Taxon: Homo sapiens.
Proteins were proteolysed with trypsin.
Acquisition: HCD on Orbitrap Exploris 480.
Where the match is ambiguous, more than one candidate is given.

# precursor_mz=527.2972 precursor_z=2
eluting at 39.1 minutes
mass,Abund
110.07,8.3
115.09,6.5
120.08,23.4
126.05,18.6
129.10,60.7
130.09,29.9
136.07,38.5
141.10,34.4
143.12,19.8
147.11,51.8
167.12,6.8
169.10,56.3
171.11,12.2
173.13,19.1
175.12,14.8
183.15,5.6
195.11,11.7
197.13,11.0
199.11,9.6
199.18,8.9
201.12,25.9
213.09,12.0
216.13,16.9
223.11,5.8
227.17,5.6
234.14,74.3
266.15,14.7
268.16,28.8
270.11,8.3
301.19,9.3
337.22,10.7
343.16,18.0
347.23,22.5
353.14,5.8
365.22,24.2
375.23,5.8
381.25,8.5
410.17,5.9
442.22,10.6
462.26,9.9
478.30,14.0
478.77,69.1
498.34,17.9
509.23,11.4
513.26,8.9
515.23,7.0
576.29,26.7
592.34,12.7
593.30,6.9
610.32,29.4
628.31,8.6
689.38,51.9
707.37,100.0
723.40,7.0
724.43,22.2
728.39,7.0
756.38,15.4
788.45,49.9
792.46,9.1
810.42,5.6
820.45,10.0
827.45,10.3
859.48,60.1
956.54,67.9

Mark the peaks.
147.11 (y1 +K), 234.14 (y2 +S), 347.23 (y3 +I), 462.26 (y4 +D), 576.29 (y5 +N), 689.38 (y6 +L), 788.45 (y7 +V), 859.48 (y8 +A), 956.54 (y9 +P), 478.77 (y9^2+), 195.11 (b2 +PP), 266.15 (b3 +A), 365.22 (b4 +V), 478.30 (b5 +L), 592.34 (b6 +N), 707.37 (b7 +D), 820.45 (b8 +I), 129.10 (y1-H2O), 130.09 (y1-NH3), 216.13 (y2-H2O), 167.12 (a2), 337.22 (a4), 792.46 (a8), 141.10 (int(PA-CO)), 143.12 (int(AV-CO)), 169.10 (int(PA)), 171.11 (int(AV)), 173.13 (int(IS-CO)), 201.12 (int(IS)), 268.16 (int(PAV)), 343.16 (int(LND)), 381.25 (int(PAVL)), 610.32 (int(PAVLND))

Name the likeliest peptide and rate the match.
PPAVLNDISK
Conf.: 99%

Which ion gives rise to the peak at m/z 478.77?
Ion y9^2+ is the peak at m/z 478.77: the last 9 residues (PAVLNDISK), charge 2+.